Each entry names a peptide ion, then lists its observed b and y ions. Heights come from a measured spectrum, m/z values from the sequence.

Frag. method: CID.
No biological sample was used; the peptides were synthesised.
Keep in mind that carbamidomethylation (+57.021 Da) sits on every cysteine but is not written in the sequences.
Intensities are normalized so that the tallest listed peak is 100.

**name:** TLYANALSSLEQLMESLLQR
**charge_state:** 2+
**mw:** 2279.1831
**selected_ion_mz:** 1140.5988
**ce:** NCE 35
378.202  2.3 b3
416.262  29.2 y3
449.239  5.6 b4
529.346  26.0 y4
563.282  3.2 b5
616.378  56.2 y5
634.320  8.4 b6
680.369  2.0 y11++
745.420  59.4 y6
747.404  8.1 b7
767.401  4.1 y13++
834.436  12.0 b8
859.461  5.0 y15++
876.461  100.0 y7
916.483  7.9 y16++
921.468  1.9 b9
989.545  47.3 y8
1033.533  20.4 y18++
1034.552  8.8 b10
1090.075  4.2 y19++
1117.603  51.2 y9
1163.594  6.1 b11
1246.646  77.2 y10
1291.653  6.5 b12
1359.730  30.2 y11
1404.737  23.2 b13
1446.762  54.0 y12
1533.794  95.0 y13
1535.777  24.2 b14
1646.878  42.7 y14
1664.820  16.4 b15
1717.915  10.9 y15
1751.852  4.3 b16
1864.936  5.0 b17
1978.020  4.3 b18

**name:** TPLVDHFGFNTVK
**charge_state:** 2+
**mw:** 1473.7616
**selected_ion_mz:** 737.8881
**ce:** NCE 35
246.181  3.4 y2
312.192  21.7 b3
333.184  0.3 y6++
347.229  6.6 y3
405.711  0.8 b7++
411.260  19.1 b4
434.222  0.2 b8++
461.272  7.4 y4
475.248  11.3 y8++
507.756  2.6 b9++
526.287  35.4 b5
532.762  8.9 y9++
564.777  8.5 b10++
582.296  26.4 y10++
608.340  11.1 y5
615.301  18.4 b11++
638.838  100.0 y11++
663.346  14.6 b6
665.362  46.5 y6
687.364  63.4 y12++
810.414  22.8 b7
812.430  48.5 y7
867.436  4.7 b8
949.489  60.8 y8
1014.504  13.2 b9
1064.516  89.1 y9
1128.547  11.7 b10
1163.584  36.2 y10
1229.595  7.7 b11
1276.668  8.5 y11
1328.663  16.6 b12
1373.721  0.2 y12

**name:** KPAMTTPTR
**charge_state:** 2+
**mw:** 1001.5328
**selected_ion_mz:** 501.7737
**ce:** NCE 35
175.119  6.5 y1
214.620  0.7 b4++
226.155  14.2 b2
265.144  0.5 b5++
276.167  2.3 y2
288.161  0.2 y5++
297.192  2.2 b3
364.194  1.1 b7++
373.219  12.3 y3
389.200  3.8 y7++
414.718  4.5 b8++
428.233  15.7 b4
437.726  100.0 y8++
474.267  21.3 y4
529.280  4.6 b5
575.315  22.0 y5
630.328  13.7 b6
706.355  35.3 y6
727.381  1.0 b7
777.392  43.9 y7
828.428  6.2 b8
874.445  73.0 y8

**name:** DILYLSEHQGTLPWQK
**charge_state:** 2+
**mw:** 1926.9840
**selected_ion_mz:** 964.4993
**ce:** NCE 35
275.171  0.9 y2
342.202  9.4 b3
461.251  10.5 y3
486.245  1.4 b8++
505.266  12.5 b4
547.791  0.5 y9++
558.303  100.0 y4
612.312  1.6 y10++
618.350  4.5 b5
629.309  0.9 b11++
671.388  18.0 y5
705.382  10.2 b6
712.370  12.9 y12++
734.378  1.3 b13++
772.435  6.8 y6
793.902  36.0 y13++
827.417  1.5 b14++
829.457  38.2 y7
834.424  6.3 b7
850.444  32.1 y14++
891.446  5.3 b15++
906.986  16.7 y15++
957.515  6.4 y8
971.483  4.2 b8
1094.574  38.0 y9
1099.542  30.9 b9
1156.563  13.2 b10
1223.617  17.3 y10
1257.611  18.1 b11
1310.649  44.7 y11
1370.695  88.2 b12
1423.733  20.0 y12
1467.748  1.0 b13
1586.796  7.3 y13
1653.827  14.7 b14
1699.880  0.4 y14
1781.886  6.5 b15

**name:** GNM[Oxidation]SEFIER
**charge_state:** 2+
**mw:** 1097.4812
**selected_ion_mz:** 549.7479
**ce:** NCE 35
172.072  3.1 b2
175.119  10.0 y1
304.162  65.9 y2
319.107  23.2 b3
347.182  0.2 y5++
406.139  8.6 b4
417.246  37.3 y3
464.216  100.0 y7++
521.237  14.3 y8++
535.182  31.1 b5
564.314  84.2 y4
682.250  10.2 b6
693.357  31.0 y5
780.389  89.3 y6
795.334  22.8 b7
924.377  11.2 b8
927.424  17.7 y7

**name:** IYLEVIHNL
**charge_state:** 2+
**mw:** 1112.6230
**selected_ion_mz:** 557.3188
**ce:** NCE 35
248.648  0.3 y4++
277.155  2.6 b2
298.182  0.6 y5++
362.703  0.3 y6++
434.750  2.0 b7++
491.771  14.9 b8++
496.288  58.7 y4
500.777  7.8 y8++
519.281  21.7 b4
595.356  55.3 y5
618.350  34.0 b5
724.399  98.8 y6
731.434  23.6 b6
837.483  100.0 y7
868.493  15.7 b7
982.536  8.2 b8
1000.546  18.7 y8

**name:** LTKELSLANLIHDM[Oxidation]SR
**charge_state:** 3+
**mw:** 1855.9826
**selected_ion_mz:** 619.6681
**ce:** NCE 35
175.119  0.3 y1
205.097  0.8 y3++
215.139  3.7 b2
262.151  1.9 y2
293.184  0.5 b5++
331.140  15.7 y5++
343.234  5.5 b3
387.682  8.4 y6++
393.242  0.8 b7++
409.186  11.7 y3
444.224  4.2 y7++
472.277  18.0 b4
485.782  5.9 b9++
501.245  9.3 y8++
524.213  17.1 y4
536.764  17.5 y9++
542.324  21.9 b10++
585.361  26.6 b5
593.306  24.4 y10++
598.866  97.2 b11++
636.822  36.8 y11++
661.272  53.9 y5
667.396  9.4 b12++
672.393  4.3 b6
693.364  63.8 y12++
724.909  9.3 b13++
757.885  100.0 y13++
774.356  18.0 y6
785.477  6.9 b7
798.427  3.3 b14++
821.933  72.0 y14++
841.943  4.8 b15++
856.514  4.1 b8
872.457  12.7 y15++
887.440  3.0 y7
970.557  7.8 b9
1001.483  3.7 y8
1072.520  1.7 y9
1083.641  8.3 b10
1185.604  0.1 y10
1196.725  3.8 b11
1272.636  0.2 y11
1514.763  0.1 y13

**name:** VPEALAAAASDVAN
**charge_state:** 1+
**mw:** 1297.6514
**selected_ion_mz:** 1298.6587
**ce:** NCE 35
510.292  2.5 b5
581.329  5.8 b6
647.299  1.6 y7
652.366  12.5 b7
718.337  2.3 y8
723.404  22.8 b8
789.374  2.0 y9
794.441  29.0 b9
881.473  6.4 b10
902.458  0.7 y10
973.495  1.0 y11
996.500  50.7 b11
1095.568  100.0 b12
1166.605  52.1 b13
1199.590  1.9 y13

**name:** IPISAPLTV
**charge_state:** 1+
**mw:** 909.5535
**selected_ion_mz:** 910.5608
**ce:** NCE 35
324.228  5.4 b3
332.218  1.3 y3
411.260  24.9 b4
429.271  100.0 y4
482.297  71.9 b5
500.308  15.5 y5
579.350  9.3 b6
587.340  10.8 y6
692.434  29.4 b7
700.424  3.6 y7
793.482  22.5 b8
797.477  20.3 y8

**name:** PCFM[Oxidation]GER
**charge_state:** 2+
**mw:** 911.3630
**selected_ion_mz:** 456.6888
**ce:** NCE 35
175.119  9.8 y1
254.613  0.1 y4++
258.091  43.3 b2
304.162  1.3 y2
328.147  1.1 y5++
361.183  13.4 y3
405.159  8.7 b3
408.162  12.0 y6++
508.218  14.6 y4
552.195  6.6 b4
609.216  0.8 b5
655.287  100.0 y5
738.259  8.8 b6
815.317  40.6 y6

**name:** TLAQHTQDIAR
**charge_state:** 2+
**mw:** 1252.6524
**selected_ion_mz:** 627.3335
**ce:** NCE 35
215.139  13.4 b2
246.156  4.7 y2
276.150  1.9 b5++
286.176  10.6 b3
301.666  0.9 y5++
326.674  5.8 b6++
352.190  0.5 y6++
359.240  40.2 y3
390.704  0.4 b7++
414.235  8.5 b4
420.720  17.2 y7++
474.267  11.0 y4
484.749  12.0 y8++
504.759  0.3 b9++
520.268  100.0 y9++
540.278  6.5 b10++
551.294  25.9 b5
576.810  19.8 y10++
602.326  19.4 y5
652.341  10.2 b6
703.373  60.9 y6
780.400  7.0 b7
840.432  78.5 y7
895.427  40.0 b8
968.491  20.6 y8
1008.511  9.7 b9
1039.528  22.6 y9
1079.548  12.5 b10
1152.612  0.2 y10

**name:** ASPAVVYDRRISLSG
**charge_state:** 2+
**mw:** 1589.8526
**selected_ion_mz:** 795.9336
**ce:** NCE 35
256.129  2.6 b3
276.155  0.6 y3
327.166  9.8 b4
363.187  0.8 y4
394.741  27.5 y7++
426.235  16.5 b5
452.254  2.0 y8++
476.271  0.7 y5
480.251  3.1 b9++
525.303  13.6 b6
533.786  3.0 y9++
558.301  10.4 b10++
583.320  4.0 y10++
614.844  4.4 b11++
632.373  18.9 y6
658.359  6.8 b12++
668.373  2.4 y12++
688.366  5.4 b7
714.902  5.2 b13++
716.899  22.4 y13++
758.418  19.0 b14++
760.415  5.4 y14++
788.474  100.0 y7
803.393  5.5 b8
903.501  1.8 y8
959.495  6.1 b9
1066.564  1.6 y9
1115.596  1.3 b10
1165.632  2.2 y10
1228.680  0.2 b11
1264.701  0.7 y11
1315.712  0.1 b12
1335.738  0.2 y12
1432.791  0.1 y13

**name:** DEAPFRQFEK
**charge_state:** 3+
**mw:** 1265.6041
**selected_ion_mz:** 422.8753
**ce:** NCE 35
147.113  1.7 y1
245.077  37.6 b2
276.145  0.6 y4++
276.155  0.6 y2
316.114  7.4 b3
354.195  0.8 y5++
358.672  0.3 b6++
413.167  1.4 b4
427.730  0.4 y6++
476.256  51.6 y7++
496.235  0.7 b8++
511.775  100.0 y8++
551.282  0.6 y4
560.235  0.5 b5
576.296  1.9 y9++
707.383  0.1 y5
716.336  0.1 b6
844.395  0.1 b7